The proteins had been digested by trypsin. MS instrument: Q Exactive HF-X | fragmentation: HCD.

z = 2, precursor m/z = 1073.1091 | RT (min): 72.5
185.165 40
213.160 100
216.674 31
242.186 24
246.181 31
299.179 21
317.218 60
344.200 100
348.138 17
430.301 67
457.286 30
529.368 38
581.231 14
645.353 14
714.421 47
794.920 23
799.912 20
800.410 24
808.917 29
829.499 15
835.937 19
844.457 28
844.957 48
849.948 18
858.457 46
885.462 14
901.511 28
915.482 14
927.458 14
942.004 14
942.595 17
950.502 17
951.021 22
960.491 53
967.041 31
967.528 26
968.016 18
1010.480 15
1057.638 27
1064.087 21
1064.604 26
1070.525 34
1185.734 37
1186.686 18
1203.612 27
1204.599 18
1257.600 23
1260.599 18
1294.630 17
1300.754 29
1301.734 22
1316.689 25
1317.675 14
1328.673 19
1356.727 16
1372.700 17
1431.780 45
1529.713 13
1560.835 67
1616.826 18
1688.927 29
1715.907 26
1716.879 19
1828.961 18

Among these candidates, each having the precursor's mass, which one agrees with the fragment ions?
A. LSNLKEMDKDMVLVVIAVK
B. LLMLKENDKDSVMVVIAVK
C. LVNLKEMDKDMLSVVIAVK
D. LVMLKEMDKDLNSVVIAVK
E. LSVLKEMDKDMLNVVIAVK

It's D: LVMLKEMDKDLNSVVIAVK.

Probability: 0.99
Peak labels:
- b3, 344.200
- b2, 213.160
- y4, 430.301
- y14, 1560.835
- y3, 317.218
- b8, 960.491
- y15²⁺, 844.957
- b6, 714.421
- b15²⁺, 858.457
- y13, 1431.780
- a2, 185.165
- y5, 529.368
- y11, 1185.734
- y2, 246.181
- y17²⁺, 967.041
- b4, 457.286
- y15, 1688.927
- y12, 1300.754
- b14²⁺, 808.917
- y16²⁺, 901.511
- y10, 1057.638
- b10, 1203.612
- b15, 1715.907
- prec-NH3²⁺, 1064.604
- b11, 1316.689
- b14-NH3²⁺, 800.410
- internal-LK, 242.186
- prec-H2O²⁺, 1064.087
- b14-H2O²⁺, 799.912
- b16, 1828.961
- b14, 1616.826
- b15-NH3²⁺, 849.948
- b17²⁺, 950.502
- y9, 942.595
- y8, 829.499
- b17-NH3²⁺, 942.004